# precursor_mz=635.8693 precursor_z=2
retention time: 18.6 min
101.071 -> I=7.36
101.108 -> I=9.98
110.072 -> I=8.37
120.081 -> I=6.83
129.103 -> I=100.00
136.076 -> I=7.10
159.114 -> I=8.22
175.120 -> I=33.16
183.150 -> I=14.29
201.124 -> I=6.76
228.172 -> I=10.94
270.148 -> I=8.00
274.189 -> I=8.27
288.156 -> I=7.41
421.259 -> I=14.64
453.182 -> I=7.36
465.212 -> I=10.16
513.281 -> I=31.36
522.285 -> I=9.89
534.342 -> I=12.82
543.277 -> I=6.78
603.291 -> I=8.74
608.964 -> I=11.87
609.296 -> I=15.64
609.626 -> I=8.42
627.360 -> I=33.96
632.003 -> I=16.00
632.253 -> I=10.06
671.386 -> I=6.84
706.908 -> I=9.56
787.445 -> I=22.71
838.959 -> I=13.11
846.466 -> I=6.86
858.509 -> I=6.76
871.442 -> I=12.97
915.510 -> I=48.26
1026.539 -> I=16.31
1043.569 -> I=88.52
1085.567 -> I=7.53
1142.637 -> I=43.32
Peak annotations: 101.07 (imm. Q), 101.11 (a1), 120.08 (imm. F), 175.12 (y1), 228.17 (b2), 274.19 (y2), 421.26 (y3), 513.28 (y9-H2O++), 522.29 (y9++), 534.34 (y4), 627.36 (p-NH3++), 787.45 (y7), 915.51 (y8), 1026.54 (y9-NH3), 1043.57 (y9), 1142.64 (y10)
ID: KVQQD[Dehydrated]GVIFVR
Estimated probability: 85%
Modifications: dehydration on D5
Calculated monoisotopic mass: 1269.7194 Da
Intensity explained: 56%
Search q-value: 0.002
Source protein: CoB--CoM heterodisulfide reductase 1 iron-sulfur subunit A (DEACI_0457, A0A8S0W1S7)
Observed mass: 1269.724 Da

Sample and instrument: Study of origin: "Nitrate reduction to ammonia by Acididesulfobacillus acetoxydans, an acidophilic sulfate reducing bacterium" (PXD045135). The specimen is from Acididesulfobacillus acetoxydans. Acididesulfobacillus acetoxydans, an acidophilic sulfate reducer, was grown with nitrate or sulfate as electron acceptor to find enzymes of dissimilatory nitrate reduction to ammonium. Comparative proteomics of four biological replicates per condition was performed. Experimental condition: strain: DSM 29876; material: cells; medium: anoxic basal medium with glycerol and yeast extract; time: mid-exponential phase; treatment: sulfate as electron acceptor (20 mM sulfate). Proteolysis was carried out with trypsin. Recorded with HCD fragmentation (instrument: Orbitrap Exploris 480).